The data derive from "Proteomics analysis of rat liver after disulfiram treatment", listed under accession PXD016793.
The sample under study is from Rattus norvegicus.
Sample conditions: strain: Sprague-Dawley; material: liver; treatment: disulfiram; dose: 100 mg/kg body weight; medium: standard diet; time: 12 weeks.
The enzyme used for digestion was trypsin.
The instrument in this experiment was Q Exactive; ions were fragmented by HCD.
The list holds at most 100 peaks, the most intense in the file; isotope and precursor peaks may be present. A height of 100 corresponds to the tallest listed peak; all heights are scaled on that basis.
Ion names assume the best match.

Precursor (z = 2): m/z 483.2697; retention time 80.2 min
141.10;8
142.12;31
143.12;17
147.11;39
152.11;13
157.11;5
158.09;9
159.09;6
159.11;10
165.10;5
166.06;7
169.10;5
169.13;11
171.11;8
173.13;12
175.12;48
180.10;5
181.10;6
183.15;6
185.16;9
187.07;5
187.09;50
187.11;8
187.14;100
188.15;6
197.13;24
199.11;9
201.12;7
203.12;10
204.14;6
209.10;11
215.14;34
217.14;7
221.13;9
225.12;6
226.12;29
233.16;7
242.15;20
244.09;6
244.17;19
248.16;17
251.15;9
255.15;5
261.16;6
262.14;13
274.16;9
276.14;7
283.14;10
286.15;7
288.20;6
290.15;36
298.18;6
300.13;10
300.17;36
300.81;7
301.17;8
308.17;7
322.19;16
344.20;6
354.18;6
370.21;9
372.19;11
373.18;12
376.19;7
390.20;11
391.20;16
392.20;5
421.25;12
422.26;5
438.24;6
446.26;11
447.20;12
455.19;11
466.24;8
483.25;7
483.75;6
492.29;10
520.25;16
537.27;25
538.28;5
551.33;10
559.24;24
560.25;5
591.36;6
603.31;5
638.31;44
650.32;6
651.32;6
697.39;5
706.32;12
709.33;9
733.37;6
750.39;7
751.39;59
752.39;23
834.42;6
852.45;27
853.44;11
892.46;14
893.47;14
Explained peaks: y1+ = 147.11; a2+ = 187.14; a2+ iso1 = 188.15; b2-H2O+ = 197.13; b2+ = 215.14; y2+ = 262.14; y3-H2O+ = 372.19; y3-NH3+ = 373.18; y3+ = 390.20; y4+ = 537.27; y5+ = 638.31; y6+ = 751.39; y6+ iso1 = 752.39; y7+ = 852.45; y7+ iso1 = 853.44
Leading candidate: LTLTFQDK
Certainty: 0.99
Other possibilities: -
Modified residues: none; Formula: C44H72N10O14; Monoisotopic mass: 964.5229 Da; Precursor mass error: +2.0 ppm; Matched intensity: 32%; Backbone bonds with an ion: 7 of 7; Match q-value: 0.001; Observed mass: 964.525 Da; Stretches of unproven order: none
Apparently also in the isolation window: AHLVAVFNEYQR (3+, m/z 482.92): y1+ = 175.12; b2+ = 209.10; b3+ = 322.19; b4+ = 421.25; y3+ = 466.24; b5+ = 492.29; b6+ = 591.36; y5+ = 709.33